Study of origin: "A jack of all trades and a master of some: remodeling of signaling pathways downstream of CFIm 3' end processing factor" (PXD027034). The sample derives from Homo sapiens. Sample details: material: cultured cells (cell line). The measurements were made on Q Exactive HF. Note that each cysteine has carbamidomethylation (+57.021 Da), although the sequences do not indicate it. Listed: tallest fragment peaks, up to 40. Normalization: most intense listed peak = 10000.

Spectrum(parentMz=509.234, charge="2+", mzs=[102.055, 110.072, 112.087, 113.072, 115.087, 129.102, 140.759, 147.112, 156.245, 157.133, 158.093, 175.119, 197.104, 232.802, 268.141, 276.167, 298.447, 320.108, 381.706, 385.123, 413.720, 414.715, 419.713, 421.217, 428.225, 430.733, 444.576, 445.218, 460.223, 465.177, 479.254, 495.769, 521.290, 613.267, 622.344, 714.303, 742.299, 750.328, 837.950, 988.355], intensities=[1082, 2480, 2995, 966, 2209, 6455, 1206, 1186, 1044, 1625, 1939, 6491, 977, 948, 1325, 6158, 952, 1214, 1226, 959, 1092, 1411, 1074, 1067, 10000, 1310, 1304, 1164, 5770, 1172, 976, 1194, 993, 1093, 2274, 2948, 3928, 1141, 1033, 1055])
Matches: none found
Observed mass: 1016.453 Da